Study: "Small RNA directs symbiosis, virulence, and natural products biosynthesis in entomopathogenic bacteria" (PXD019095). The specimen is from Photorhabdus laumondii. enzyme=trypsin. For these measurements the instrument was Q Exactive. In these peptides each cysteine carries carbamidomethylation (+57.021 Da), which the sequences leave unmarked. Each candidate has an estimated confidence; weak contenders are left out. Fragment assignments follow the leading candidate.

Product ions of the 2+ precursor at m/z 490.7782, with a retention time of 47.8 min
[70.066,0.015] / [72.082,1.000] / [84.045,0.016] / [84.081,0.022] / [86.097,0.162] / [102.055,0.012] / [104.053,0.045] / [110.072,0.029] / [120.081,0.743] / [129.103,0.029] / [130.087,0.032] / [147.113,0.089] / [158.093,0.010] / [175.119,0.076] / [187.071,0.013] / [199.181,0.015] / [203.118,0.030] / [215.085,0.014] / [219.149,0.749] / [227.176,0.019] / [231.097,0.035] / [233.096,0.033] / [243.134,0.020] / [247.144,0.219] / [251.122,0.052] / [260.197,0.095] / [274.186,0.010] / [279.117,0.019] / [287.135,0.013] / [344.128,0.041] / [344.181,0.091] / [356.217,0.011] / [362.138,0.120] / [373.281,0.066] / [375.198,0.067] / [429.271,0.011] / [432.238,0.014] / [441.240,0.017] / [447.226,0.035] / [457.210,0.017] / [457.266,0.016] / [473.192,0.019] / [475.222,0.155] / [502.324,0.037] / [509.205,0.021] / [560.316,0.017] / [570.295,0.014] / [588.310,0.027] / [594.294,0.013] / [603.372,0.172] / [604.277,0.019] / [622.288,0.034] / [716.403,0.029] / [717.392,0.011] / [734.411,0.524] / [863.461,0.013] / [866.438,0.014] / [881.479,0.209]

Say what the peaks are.
ion	m/z
y1	147.11
y2	260.20
y3	373.28
y4	502.32
y5	603.37
y6	734.41
y7	881.48
y7^2	441.24
b2	247.14
y1-H2O	129.10
y1-NH3	130.09
y6-H2O	716.40
y6-NH3	717.39
y7-H2O^2	432.24
a2	219.15
int(LI-CO)	199.18
int(MT-H2O)	215.09
int(LI)	227.18
int(TE)	231.10
int(MT)	233.10
int(EL)	243.13
int(FM-CO)	251.12
int(FM)	279.12
int(MTE-H2O)	344.13
int(TEL)	344.18
int(ELI)	356.22
int(MTE)	362.14
int(TELI)	457.27
int(MTEL)	475.22
int(FMTE)	509.21
imm(V)	72.08
imm(E-H2O)	84.05
imm(K-NH3)	84.08
imm(L/I)	86.10
imm(E)	102.06
imm(M)	104.05
imm(F)	120.08

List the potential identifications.
1. VFMTELIK (99%)

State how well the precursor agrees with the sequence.
The calculated m/z equals 490.7779; accordingly, the error equals +0.6 ppm.

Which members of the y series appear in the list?
y1, y2, y3, y4, y5, y6 and y7.

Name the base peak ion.
The ion imm(V) gives the peak at m/z 72.082; it corresponds to the immonium ion of valine.